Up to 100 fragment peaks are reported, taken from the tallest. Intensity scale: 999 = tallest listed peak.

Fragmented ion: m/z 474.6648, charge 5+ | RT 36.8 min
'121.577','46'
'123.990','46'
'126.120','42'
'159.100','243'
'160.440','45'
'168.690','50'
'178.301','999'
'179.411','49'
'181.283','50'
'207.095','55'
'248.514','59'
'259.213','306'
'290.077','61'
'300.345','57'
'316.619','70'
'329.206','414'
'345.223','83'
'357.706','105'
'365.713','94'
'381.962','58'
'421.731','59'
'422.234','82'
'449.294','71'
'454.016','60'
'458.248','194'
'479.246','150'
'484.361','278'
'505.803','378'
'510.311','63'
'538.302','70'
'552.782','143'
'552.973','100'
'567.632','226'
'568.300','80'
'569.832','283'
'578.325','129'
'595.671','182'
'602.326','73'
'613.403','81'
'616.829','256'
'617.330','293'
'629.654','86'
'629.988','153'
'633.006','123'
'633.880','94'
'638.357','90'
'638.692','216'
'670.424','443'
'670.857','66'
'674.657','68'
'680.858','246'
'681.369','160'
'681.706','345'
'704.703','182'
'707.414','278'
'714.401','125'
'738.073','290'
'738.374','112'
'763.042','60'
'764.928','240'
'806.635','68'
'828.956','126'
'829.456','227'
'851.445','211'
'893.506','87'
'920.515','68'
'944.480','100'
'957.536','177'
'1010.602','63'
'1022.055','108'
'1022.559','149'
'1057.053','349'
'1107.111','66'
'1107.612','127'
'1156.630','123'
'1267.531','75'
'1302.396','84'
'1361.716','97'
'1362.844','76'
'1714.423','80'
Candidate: IKKPEGKPDQKFDQKQELGR, 0.99
Theoretical neutral mass: 2368.2863 Da
Error: +0.6 ppm
Intensity explained: 60%
Bond coverage: 15 of 19
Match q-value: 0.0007
Organism: Homo sapiens
Precursor neutral mass: 2368.288 Da
Order not shown by the fragments: I1-K2, K3-P4, K7-P8, L18-G19
Fragment ions:
159.10	z1
259.21	c2
329.21	z3
345.22	y3
357.71	z6++
421.73	z7++
458.25	z4
479.25	z8++
484.36	c4
505.80	c9++
552.78	z9++
552.97	c14+++
567.63	z14+++
569.83	c10++
595.67	c15+++
602.33	y5
613.40	c5
616.83	z10++
617.33	z10++ isotope
629.65	z16+++
629.99	z16+++ isotope
633.88	c11++
638.36	c16+++
670.42	c6
680.86	z11++
681.37	c17+++
681.71	c17+++ isotope
704.70	z18+++
707.41	c12++
714.40	z6
738.07	c19+++
738.37	z12++
764.93	c13++
828.96	c14++
829.46	c14++ isotope
1010.60	c9
1361.72	z11+H

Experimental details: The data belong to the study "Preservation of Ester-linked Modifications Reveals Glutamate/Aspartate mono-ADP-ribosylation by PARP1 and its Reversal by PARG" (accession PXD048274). Species sampled: Homo sapiens. Sample details: strain: U2OS; material: cells; genotype: HPF1 knockout; treatment: hydrogen peroxide; dose: 2 mM; time: 10 min; extract: whole cell lysate, mono-ADP-ribose peptide enrichment. The peptides result from digestion with trypsin. Run on Orbitrap Fusion Lumos, fragmented with ETD.